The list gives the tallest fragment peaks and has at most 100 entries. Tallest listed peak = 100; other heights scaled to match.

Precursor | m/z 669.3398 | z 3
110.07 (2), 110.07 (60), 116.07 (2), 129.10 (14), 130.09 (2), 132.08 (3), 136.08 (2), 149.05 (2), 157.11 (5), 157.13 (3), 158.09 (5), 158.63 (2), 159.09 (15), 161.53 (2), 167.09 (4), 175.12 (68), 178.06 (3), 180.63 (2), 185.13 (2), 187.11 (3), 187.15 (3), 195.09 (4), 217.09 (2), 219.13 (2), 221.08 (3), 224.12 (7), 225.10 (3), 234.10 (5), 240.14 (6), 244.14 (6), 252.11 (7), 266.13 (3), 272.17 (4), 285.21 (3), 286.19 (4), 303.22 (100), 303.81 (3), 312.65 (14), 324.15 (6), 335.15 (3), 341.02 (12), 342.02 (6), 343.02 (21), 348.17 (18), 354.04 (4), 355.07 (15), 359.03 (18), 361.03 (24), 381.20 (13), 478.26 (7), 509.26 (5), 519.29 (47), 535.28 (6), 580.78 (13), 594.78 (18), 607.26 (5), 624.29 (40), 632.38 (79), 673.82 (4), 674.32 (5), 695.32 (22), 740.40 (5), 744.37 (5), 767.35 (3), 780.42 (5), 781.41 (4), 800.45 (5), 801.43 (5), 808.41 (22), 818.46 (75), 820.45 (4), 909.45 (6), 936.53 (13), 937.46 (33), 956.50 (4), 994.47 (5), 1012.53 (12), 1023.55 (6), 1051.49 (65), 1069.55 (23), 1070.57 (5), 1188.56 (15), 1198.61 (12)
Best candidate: RSHQDALEGGHWLSEKR (99%)
PTMs: none; Precursor error: +4.9 ppm; Share of listed intensity explained: 77%; Bonds covered: 14 of 16; Protein's organism: Homo sapiens; Order not fixed by the main ion series: R1-S2, S14-E15
Annotated peaks: 175.12 is y1 | 303.22 is y2 | 519.29 is y4 | 632.38 is y5 | 818.46 is y6 | 478.26 is y7^2 | 1012.53 is y8 | 1069.55 is y9 | 535.28 is y9^2 | 1198.61 is y10 | 244.14 is b2 | 381.20 is b3 | 509.26 is b4 | 624.29 is b5 | 312.65 is b5^2 | 695.32 is b6 | 348.17 is b6^2 | 808.41 is b7 | 937.46 is b8 | 994.47 is b9 | 1051.49 is b10 | 1188.56 is b11 | 594.78 is b11^2 | 744.37 is b13^2 | 157.11 is y1-H2O | 158.09 is y1-NH3 | 285.21 is y2-H2O | 286.19 is y2-NH3 | 800.45 is y6-H2O | 801.43 is y6-NH3 | 607.26 is b5-NH3 | 780.42 is a7 | 157.13 is internal-AL-CO | 167.09 is internal-GH-CO | 185.13 is internal-AL | 195.09 is internal-GH | 225.10 is internal-SH | 252.11 is internal-GGH | 266.13 is internal-HQ | 324.15 is internal-HW | 110.07 is imm. H | 159.09 is imm. W

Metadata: Origin (species): Homo sapiens. Digestion was done with trypsin. The spectra were recorded with HCD fragmentation.